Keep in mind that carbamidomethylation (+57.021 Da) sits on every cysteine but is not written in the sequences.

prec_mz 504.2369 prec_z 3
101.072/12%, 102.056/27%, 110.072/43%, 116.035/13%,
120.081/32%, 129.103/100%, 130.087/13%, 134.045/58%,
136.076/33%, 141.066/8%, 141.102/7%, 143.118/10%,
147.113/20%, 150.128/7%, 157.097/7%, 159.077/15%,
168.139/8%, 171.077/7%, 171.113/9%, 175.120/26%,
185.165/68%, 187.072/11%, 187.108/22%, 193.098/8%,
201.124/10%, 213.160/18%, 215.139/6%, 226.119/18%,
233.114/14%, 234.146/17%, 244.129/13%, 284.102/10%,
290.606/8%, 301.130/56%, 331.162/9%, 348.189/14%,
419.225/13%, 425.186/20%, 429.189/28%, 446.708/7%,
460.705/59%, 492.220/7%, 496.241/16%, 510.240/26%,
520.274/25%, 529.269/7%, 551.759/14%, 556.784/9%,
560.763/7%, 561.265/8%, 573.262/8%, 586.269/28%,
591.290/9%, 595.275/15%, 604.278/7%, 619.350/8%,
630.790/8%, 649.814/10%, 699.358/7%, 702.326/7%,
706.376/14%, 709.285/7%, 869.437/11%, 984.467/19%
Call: YHQPGHEAVTSAVD [confident]
Modifications: none; Precursor error: +2.7 ppm; Explained intensity: 40%; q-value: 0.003; Observed mass: 1509.689 Da; Specificity: one end was not made by the enzyme; Stretches of unproven order: Y1-H2, P4-E7
Annotation: 134.045 is y1, 233.114 is y2, 301.130 is b2, 429.189 is b3, 425.186 is b7^2, 460.705 is b8^2, 510.240 is b9^2, 560.763 is b10^2, 604.278 is b11^2, 116.035 is y1-18, 551.759 is b10-18^2, 595.275 is b11-18^2, 630.790 is b12-18^2, 492.220 is int PGHEA, 591.290 is int PGHEAV, 101.072 is imm(Q), 102.056 is imm(E), 110.072 is imm(H), 136.076 is imm(Y), 561.265 is b10^2 13C

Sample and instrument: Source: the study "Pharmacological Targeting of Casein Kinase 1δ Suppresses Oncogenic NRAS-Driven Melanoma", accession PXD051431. organism=Homo sapiens. Experimental condition: strain: SK-MEL-103; material: cells; treatment: bait: FLAG-S-NRAS Q61R; extract: tandem affinity purification (anti-FLAG then S-protein). Cleavage enzyme: trypsin. Data were collected with HCD fragmentation on Q Exactive.